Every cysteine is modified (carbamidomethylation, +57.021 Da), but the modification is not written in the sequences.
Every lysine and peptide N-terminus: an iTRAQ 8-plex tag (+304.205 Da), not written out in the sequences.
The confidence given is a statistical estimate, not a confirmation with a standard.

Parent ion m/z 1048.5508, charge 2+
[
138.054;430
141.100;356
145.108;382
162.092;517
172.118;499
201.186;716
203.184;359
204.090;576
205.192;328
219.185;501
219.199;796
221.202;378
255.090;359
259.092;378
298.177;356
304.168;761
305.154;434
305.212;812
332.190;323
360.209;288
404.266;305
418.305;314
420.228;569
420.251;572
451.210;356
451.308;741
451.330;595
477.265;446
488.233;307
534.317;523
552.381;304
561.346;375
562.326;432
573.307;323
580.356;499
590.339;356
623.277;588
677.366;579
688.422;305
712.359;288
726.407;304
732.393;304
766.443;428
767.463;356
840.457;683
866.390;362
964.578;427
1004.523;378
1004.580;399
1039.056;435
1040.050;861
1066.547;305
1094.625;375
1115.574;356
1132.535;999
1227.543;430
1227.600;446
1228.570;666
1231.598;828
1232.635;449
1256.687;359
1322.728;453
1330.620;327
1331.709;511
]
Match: DGLSYYEVVWEK
Probability: 99%
Modifications: only the fixed ones; Chemical formula: C84[13C]14H146N20[15N]2O28; Precursor mass error: -10.3 ppm; Explained intensity: 29%; Bond coverage: 10 of 11; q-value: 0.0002; Precursor neutral mass: 2095.087 Da; Stretches of unproven order: Y6-E7
Assigned peaks: whole tag (305.21) | b1 (420.25) | y1 (451.31) | b2 (477.27) | y2 (580.36) | b3 (590.34) | b4 (677.37) | y3 (766.44) | b5 (840.46) | y5 (964.58) | p-NH3(2+) (1040.05) | b7 (1132.54) | b8 (1231.60) | y7 (1256.69)

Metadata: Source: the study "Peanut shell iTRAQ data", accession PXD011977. Sample species: Arachis hypogaea. Digestion of the proteins employed trypsin. Instrument for these spectra: TripleTOF 5600.